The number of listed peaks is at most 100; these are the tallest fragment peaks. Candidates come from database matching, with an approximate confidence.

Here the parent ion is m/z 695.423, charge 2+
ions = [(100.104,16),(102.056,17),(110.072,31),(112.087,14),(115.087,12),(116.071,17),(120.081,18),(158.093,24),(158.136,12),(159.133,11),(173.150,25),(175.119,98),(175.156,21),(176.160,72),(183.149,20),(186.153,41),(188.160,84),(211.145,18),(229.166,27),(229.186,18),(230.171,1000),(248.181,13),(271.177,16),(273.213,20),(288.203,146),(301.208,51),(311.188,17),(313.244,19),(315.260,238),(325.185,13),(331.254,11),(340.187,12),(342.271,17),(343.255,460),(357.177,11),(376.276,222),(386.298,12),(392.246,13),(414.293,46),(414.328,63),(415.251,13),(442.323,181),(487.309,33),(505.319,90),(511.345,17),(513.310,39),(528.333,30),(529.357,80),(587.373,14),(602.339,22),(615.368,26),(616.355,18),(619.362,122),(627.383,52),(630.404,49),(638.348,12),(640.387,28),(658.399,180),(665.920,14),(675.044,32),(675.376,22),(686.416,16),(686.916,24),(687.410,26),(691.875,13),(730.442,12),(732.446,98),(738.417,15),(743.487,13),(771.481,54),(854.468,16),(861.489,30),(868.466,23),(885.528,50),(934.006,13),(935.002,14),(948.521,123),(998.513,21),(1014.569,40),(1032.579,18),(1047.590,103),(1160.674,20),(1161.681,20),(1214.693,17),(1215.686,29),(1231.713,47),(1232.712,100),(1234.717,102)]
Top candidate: [+229.1629]-LVSELNEK[+229.1629] - 99%
Mods: a TMT 6/10/11-plex tag on the N-terminus and a TMT 6/10/11-plex tag on K8
Formula: C56[13C]8H110N12[15N]2O19
Backbone bonds with an ion: 7 of 7
Protein: Kinectin (Ktn1, Q61595)
Observed mass: 1388.831 Da
Annotation: 230.171 is whole tag, 343.255 is b(1), 315.260 is a(1), 376.276 is y(1), 442.323 is b(2), 658.399 is b(4), 948.521 is y(6), 619.362 is y(3), 1047.590 is y(7), 732.446 is y(4), 505.319 is y(2), 529.357 is b(3), 414.328 is a(2), 771.481 is b(5), 885.528 is b(6), 630.404 is a(4), 1014.569 is b(7), 487.309 is y(2)-H2O, 861.489 is y(5), 640.387 is b(4)-H2O, 686.916 is prec-H2O^2+i, 602.339 is y(3)-NH3, 102.056 is E immonium, 511.345 is b(3)-H2O, 686.416 is prec-H2O^2, 743.487 is a(5), 357.177 is int. ELN

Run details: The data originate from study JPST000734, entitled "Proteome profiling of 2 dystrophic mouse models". Organism: Mus musculus. The sample: strain: C57BL/6 background; material: tibialis anterior muscle; health: mixed: healthy and Duchenne muscular dystrophy models; time: 80 weeks of age; multiplexed genotypes: wild type, mdx, mdx52 (3 mice each); fraction: IEF fraction 58. Digestion: trypsin. Instrument: Q Exactive; fragmentation: HCD.